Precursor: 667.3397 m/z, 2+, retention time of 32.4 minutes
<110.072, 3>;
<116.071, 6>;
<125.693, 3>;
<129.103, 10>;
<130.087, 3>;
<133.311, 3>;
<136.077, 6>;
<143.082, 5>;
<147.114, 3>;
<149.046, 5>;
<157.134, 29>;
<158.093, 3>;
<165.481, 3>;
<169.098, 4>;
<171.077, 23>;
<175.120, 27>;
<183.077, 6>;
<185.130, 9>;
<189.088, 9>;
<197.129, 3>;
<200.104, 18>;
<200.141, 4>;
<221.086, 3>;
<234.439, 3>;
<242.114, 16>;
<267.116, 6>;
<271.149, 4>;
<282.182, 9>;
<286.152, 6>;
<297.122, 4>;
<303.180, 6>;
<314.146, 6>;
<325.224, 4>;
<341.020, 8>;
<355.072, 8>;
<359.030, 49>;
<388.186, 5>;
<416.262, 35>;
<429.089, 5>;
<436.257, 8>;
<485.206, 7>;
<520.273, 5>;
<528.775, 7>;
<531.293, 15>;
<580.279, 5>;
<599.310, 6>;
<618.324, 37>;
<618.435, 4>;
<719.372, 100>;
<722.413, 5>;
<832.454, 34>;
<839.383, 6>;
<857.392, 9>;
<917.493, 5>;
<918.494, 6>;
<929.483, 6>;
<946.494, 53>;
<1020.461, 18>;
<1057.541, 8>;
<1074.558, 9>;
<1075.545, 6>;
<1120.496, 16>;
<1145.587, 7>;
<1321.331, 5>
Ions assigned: 175.120 -> y1 +R; 303.180 -> y2 +Q; 416.262 -> y3 +I; 531.293 -> y4 +D; 618.324 -> y5 +S; 719.372 -> y6 +T; 832.454 -> y7 +L; 946.494 -> y8 +N; 1074.558 -> y9 +Q; 1145.587 -> y10 +A; 189.088 -> b2 +ST; 388.186 -> b4 +AQ; 158.093 -> y1-NH3; 286.152 -> y2-NH3; 929.483 -> y8-NH3; 1057.541 -> y9-NH3; 528.775 -> y9-H2O++; 171.077 -> b2-H2O; 242.114 -> b3-H2O; 485.206 -> b5-NH3; 200.104 -> internal AQ; 314.146 -> internal AQN
ID: STAQNLTSDIQR, probability 99%
Elemental formula: C53H92N18O22; Error: +1.1 ppm; Precursor neutral mass: 1332.665 Da

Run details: The sample was sourced from Homo sapiens. Acquired with HCD fragmentation.